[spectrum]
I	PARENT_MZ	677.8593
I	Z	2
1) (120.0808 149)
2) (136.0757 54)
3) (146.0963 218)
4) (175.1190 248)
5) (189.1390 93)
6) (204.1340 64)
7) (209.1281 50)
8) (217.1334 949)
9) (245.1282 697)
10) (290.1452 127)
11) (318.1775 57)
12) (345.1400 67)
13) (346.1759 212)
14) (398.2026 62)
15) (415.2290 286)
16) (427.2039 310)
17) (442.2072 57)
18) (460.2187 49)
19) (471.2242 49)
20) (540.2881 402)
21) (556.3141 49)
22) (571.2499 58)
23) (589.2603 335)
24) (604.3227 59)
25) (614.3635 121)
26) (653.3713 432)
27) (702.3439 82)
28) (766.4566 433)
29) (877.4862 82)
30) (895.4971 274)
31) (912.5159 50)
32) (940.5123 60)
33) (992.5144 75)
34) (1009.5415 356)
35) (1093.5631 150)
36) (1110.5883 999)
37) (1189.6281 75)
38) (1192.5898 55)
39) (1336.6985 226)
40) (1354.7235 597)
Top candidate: [+26.0157]-FATNELLLHDR (confidence 60%)
Neutral mass: 1353.704 Da
Explained peaks: 120.0808: imm. F; 146.0963: a1; 175.1190: y1; 217.1334: a2; 245.1282: b2; 290.1452: y2; 318.1775: a3; 345.1400: int TNE; 346.1759: b3; 427.2039: y3; 442.2072: b4-H2O; 460.2187: b4; 540.2881: y4; 571.2499: b5-H2O; 589.2603: b5; 653.3713: y5; 702.3439: b6; 766.4566: y6; 877.4862: y7-H2O; 895.4971: y7; 992.5144: y8-NH3; 1009.5415: y8; 1093.5631: y9-NH3; 1110.5883: y9

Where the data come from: The sample originates from Candidatus Nitrosocaldus cavascurensis. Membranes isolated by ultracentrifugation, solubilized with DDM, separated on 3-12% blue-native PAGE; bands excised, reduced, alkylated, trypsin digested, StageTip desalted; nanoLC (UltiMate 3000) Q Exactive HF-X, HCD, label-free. Sample conditions: material: cell membrane fraction; medium: freshwater medium with 1 mM ammonium chloride and 1 mM pyruvate; setting: bioreactor batch culture at 68 °C, pH 7.0; extract: n-dodecyl-beta-D-maltoside solubilized membrane proteins, blue-native PAGE gel bands. Proteolysis: trypsin. Processing: isotope clusters collapsed and converted to charge 1; other peaks left as measured.